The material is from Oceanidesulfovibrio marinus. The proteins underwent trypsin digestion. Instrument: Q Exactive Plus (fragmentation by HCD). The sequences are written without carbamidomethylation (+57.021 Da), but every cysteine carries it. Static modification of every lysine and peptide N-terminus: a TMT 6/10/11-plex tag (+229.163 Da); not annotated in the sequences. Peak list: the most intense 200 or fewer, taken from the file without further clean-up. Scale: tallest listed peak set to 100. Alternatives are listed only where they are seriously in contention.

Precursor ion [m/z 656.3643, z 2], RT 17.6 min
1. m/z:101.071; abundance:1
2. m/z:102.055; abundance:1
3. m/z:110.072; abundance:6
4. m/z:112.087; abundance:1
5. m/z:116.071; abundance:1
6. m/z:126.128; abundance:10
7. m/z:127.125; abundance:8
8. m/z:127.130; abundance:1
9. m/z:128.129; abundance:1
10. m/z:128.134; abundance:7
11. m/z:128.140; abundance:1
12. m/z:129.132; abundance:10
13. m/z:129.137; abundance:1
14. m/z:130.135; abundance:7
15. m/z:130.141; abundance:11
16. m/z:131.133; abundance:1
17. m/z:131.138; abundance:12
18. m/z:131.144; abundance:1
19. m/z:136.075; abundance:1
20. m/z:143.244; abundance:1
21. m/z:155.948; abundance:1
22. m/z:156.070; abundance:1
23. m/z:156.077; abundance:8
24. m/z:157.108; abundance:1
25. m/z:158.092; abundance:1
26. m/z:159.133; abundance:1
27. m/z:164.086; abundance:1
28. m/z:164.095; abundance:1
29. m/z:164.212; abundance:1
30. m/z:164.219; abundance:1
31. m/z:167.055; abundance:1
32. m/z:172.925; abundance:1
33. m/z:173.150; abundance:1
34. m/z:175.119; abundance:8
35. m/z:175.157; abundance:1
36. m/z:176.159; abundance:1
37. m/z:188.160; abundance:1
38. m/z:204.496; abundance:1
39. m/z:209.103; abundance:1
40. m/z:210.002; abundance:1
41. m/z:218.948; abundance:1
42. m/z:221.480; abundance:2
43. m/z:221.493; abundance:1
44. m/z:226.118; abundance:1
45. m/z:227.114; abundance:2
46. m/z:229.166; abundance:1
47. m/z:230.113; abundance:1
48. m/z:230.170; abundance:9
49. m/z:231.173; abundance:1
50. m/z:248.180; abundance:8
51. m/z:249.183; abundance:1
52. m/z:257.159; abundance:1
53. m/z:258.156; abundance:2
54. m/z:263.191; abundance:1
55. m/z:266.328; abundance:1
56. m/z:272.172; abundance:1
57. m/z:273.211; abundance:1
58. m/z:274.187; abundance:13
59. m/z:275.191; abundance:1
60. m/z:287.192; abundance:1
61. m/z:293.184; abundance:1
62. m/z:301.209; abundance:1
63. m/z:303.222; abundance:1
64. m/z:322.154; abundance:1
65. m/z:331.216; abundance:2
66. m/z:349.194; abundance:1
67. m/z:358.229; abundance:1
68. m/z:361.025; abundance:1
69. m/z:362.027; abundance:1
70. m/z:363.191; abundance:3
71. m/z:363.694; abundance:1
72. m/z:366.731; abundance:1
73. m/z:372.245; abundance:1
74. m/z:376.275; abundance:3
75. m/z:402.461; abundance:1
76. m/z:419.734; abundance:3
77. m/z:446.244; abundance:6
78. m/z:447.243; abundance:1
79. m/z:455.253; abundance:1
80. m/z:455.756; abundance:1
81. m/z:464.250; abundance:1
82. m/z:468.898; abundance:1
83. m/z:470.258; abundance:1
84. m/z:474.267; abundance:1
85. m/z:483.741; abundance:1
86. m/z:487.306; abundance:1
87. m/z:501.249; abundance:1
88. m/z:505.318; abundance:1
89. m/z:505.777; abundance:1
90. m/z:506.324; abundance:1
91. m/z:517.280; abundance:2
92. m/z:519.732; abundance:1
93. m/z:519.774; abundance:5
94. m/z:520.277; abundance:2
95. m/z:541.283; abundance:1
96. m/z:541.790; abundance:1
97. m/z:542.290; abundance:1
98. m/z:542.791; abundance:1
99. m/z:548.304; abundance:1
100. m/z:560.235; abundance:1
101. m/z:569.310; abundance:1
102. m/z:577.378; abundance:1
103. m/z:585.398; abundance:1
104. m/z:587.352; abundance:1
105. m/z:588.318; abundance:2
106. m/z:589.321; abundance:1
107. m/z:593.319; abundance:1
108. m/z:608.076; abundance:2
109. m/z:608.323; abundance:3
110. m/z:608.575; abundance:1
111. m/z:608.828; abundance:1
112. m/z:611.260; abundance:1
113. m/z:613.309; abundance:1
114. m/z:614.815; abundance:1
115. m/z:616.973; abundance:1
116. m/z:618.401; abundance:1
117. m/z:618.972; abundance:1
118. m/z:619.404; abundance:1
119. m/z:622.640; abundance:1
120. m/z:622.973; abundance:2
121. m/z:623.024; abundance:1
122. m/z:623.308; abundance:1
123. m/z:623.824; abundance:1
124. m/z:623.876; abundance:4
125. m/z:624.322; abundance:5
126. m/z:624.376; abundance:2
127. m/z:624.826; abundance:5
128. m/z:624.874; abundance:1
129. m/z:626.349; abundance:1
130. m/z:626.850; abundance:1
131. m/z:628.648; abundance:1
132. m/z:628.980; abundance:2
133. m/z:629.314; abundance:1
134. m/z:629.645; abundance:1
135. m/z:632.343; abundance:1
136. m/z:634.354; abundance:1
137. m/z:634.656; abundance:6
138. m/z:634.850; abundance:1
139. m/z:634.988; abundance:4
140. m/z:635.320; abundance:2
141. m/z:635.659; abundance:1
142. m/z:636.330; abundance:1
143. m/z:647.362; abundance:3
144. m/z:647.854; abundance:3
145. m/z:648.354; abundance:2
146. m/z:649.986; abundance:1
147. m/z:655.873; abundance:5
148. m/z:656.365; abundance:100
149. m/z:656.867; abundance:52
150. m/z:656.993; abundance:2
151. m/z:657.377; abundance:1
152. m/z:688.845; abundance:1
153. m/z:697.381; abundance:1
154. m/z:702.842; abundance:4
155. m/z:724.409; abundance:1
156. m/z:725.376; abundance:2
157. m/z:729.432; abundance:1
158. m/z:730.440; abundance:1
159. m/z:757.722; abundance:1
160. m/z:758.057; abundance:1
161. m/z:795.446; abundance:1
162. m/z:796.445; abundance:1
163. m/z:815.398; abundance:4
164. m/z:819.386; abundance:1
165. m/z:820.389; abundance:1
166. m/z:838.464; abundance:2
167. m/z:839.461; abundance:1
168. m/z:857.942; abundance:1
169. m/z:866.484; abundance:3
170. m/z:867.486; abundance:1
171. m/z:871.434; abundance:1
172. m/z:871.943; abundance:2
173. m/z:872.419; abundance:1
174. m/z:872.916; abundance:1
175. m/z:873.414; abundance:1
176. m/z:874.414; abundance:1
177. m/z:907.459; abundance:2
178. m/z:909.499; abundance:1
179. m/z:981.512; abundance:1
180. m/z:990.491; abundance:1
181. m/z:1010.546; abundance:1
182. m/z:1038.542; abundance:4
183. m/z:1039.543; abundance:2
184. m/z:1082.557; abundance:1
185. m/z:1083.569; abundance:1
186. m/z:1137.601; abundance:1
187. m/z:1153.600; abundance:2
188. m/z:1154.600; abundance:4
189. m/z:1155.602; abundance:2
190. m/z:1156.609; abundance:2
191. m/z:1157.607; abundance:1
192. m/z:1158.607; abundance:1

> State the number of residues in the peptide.
The peptide is 10 residues long.

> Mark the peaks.
656.37: p^2, 656.87: p^2 iso1, 274.19: y2, 131.14: reporter ion, 130.14: reporter ion, 129.13: reporter ion, 126.13: reporter ion, 230.17: intact tag, 175.12: y1, 127.13: reporter ion, 128.13: reporter ion, 130.14: reporter ion, 446.24: b2, 110.07: immonium H, 519.77: b8^2, 1038.54: b8, 647.85: p-17^2, 866.48: y8, 647.36: p-18^2, 363.19: b5^2, 419.73: b6^2, 520.28: b8^2 iso1, 1039.54: b8 iso1, 588.32: b4, 725.38: b5, 331.22: b1, 838.46: b6, 648.35: p-17^2 iso1, 517.28: b3, 867.49: y8 iso1, 981.51: y9, 447.24: b2 iso1, 909.50: b7, 724.41: y6, 1137.60: b9, 587.35: y5, 795.45: y7, 275.19: y2 iso1, 455.25: b7^2, 129.14: reporter ion, 363.69: b5^2 iso1, 158.09: y1-17, 303.22: a1, 128.13: reporter ion, 257.16: y2-17, 455.76: b7^2 iso1, 697.38: a5, 474.27: y4, 1010.55: a8, 589.32: b4 iso1, 157.11: y1-18, 231.17: intact tag iso1, 131.13: reporter ion, 796.45: y7 iso1, 569.31: b9^2, 112.09: immonium R-17, 127.13: reporter ion, 839.46: b6 iso1, 102.06: immonium E, 128.14: reporter ion, 131.14: reporter ion

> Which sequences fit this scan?
TN[+0.9840]AAHLAEVR [high, 99%]

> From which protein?
NUDIX domain-containing protein (E8L03_02110, A0ABX6NCJ7), residues 191 to 200; it is shared, with other genes numbering 1.

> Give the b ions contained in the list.
b1, b2, b3, b4, b5, b6, b7, b8 and b9.

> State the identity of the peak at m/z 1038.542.
m/z 1038.542 is assigned as b8, that is, the first 8 residues (TNAAHLAE), charge 1+.